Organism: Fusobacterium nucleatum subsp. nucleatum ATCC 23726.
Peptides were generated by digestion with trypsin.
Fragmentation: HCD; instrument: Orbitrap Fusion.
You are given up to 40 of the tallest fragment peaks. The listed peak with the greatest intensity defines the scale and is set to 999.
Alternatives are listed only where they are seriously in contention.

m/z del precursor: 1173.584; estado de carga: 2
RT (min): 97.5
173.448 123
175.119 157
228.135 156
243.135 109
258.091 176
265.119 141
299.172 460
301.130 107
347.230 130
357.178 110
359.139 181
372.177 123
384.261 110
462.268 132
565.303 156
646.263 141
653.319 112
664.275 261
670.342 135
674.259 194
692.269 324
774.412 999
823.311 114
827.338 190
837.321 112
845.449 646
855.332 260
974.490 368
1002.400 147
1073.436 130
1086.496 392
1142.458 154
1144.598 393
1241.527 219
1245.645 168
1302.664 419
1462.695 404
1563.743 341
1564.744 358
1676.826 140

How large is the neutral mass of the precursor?
From (m/z − 1.00728) × 2 we get 2345.153 Da.

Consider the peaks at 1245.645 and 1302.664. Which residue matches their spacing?
Difference 57.019, in line with glycine (G) (residue mass 57.021).

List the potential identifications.
LANLEELTC[Carbamidomethyl]GTGLEAPSQSSLR (very strong, 99%)

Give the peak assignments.
175.119 (y1), 228.135 (int(NL)), 243.135 (int(LE)), 299.172 (b3), 357.178 (int(NLE)), 372.177 (int(LEE)), 462.268 (y4), 653.319 (b6-NH3), 670.342 (b6), 774.412 (y7), 845.449 (y8), 974.490 (y9), 1144.598 (y11), 1245.645 (y12), 1302.664 (y13), 1462.695 (y14), 1563.743 (y15), 1564.744 (y15 13C), 1676.826 (y16)